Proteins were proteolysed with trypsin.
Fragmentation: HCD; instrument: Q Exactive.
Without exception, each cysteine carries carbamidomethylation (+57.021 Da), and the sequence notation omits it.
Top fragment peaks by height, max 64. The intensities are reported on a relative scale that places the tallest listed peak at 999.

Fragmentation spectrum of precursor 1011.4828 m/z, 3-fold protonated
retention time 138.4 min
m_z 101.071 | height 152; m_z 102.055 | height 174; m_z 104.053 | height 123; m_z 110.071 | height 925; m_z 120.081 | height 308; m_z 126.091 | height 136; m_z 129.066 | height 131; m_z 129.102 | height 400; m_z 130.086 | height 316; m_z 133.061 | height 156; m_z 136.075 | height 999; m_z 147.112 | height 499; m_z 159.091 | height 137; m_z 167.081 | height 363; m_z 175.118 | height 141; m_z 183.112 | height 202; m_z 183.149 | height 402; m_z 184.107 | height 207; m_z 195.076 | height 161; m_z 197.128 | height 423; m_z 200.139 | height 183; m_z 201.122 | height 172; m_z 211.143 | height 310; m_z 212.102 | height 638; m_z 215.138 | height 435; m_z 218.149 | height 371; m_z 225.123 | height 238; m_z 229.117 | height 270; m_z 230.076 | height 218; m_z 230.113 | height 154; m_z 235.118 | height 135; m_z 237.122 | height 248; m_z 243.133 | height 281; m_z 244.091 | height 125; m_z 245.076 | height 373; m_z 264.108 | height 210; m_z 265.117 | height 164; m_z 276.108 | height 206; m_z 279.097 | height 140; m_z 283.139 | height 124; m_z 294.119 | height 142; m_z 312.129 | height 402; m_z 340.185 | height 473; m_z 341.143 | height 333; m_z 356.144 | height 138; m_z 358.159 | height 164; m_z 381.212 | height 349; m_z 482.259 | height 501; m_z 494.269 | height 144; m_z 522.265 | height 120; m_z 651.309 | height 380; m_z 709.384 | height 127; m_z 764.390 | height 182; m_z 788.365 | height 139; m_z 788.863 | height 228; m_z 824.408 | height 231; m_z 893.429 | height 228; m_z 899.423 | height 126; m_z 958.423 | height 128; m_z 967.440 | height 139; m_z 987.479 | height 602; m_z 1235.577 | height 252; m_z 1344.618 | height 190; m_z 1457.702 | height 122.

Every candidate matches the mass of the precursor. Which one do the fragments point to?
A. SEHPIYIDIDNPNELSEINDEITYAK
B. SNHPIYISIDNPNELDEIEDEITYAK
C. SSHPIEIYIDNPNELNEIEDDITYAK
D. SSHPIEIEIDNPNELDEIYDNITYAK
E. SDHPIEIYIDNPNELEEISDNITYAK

D, namely SSHPIEIEIDNPNELDEIYDNITYAK. The counts of b and y ions that match are 4 for A, 4 for B, 8 for C, 17 for D and 6 for E.

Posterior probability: 99%
Peak labels:
imm E	102.055
imm H	110.071
y1-H2O	129.102
y1-NH3	130.086
imm Y	136.075
y1	147.112
internal PI-CO	183.149
internal NP-CO	184.107
internal IT-H2O	197.128
y2-H2O	200.139
y2-NH3	201.122
internal PI	211.143
internal NP	212.102
internal IT	215.138
y2	218.149
internal IE-H2O	225.123
internal ID	229.117
internal DN	230.076
internal HP	235.118
internal TY-CO	237.122
internal IE	243.133
internal NE	244.091
internal DE	245.076
internal TY	265.117
internal YD	279.097
b3-H2O	294.119
b3	312.129
internal PIE	340.185
internal PNE	341.143
internal EID	358.159
y3	381.212
y4	482.259
a5	494.269
b5	522.265
b6	651.309
y6	709.384
b7	764.390
b14 2+	788.365
b14 2+ iso1	788.863
y7	824.408
b8	893.429
y15 2+	899.423
b17-NH3 2+	958.423
y8	987.479
b11	1235.577
y11	1344.618
y12	1457.702